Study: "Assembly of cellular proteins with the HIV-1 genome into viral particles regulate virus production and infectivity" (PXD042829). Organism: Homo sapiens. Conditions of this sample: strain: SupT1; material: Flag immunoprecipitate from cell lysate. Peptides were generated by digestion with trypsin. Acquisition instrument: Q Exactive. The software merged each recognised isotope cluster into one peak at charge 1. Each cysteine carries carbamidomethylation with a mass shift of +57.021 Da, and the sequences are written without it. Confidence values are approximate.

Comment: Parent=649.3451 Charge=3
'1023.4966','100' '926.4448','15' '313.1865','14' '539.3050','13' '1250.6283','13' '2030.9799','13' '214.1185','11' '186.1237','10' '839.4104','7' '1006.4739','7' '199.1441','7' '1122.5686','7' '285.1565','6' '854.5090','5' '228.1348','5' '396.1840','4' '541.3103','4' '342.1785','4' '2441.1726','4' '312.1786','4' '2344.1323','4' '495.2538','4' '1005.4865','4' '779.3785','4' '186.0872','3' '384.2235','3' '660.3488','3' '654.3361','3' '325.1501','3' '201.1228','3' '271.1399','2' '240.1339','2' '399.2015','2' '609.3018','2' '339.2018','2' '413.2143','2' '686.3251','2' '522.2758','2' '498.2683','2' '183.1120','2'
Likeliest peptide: VVNVANVGAVPSGQDNIHR
Match probability: 99%
Molecular formula: C82H136N28O27
Backbone bonds with an ion: 10 of 18
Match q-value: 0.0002
Annotated peaks: y9 = 1023.4966 | y8 = 926.4448 | b3 = 313.1865 | y4 = 539.3050 | y12 = 1250.6283 | int VN = 214.1185 | int VN-CO = 186.1237 | y7 = 839.4104 | y9-NH3 = 1006.4739 | b2 = 199.1441 | y10 = 1122.5686 | int NVA = 285.1565 | int NI = 228.1348 | int ANVG = 342.1785 | y2 = 312.1786 | y9-H2O = 1005.4865 | int AN = 186.0872 | int VNVA = 384.2235 | y5 = 654.3361 | int NVG = 271.1399 | int NVAN = 399.2015 | y4-NH3 = 522.2758